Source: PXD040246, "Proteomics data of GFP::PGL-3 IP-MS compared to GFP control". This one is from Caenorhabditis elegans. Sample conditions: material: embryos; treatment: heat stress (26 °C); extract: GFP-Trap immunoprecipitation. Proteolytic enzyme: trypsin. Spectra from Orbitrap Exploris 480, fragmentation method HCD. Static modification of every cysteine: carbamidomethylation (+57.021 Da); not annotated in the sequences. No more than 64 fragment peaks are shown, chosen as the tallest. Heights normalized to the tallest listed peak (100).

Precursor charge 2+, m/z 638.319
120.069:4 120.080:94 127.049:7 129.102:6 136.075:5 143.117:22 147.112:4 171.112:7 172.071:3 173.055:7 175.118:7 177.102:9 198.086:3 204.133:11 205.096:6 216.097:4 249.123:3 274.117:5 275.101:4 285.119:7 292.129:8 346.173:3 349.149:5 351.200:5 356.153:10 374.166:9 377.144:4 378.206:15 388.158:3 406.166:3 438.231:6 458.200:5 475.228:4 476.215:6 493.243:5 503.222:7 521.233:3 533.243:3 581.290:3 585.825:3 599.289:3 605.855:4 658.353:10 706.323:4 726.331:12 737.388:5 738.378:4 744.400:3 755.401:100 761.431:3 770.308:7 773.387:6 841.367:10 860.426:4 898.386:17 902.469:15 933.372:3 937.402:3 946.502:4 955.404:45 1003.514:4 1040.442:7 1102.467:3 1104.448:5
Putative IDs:
1) ASNTFPPGTVER: strong, 90%
Mods: none; Monoisotopic mass: 1274.6255 Da; Bonds covered: 5 of 11; Observed mass: 1274.623 Da
Ion assignments: 120.080 imm F | 175.118 y1 | 198.086 internal NT-H2O | 216.097 internal NT | 249.123 internal TF | 346.173 a4 | 356.153 b4-H2O | 374.166 b4 | 378.206 y7^2 | 503.222 b5-H2O | 521.233 b5 | 581.290 internal PPGTVE | 658.353 y6 | 737.388 y7-H2O | 738.378 y7-NH3 | 755.401 y7 | 902.469 y8 | 1003.514 y9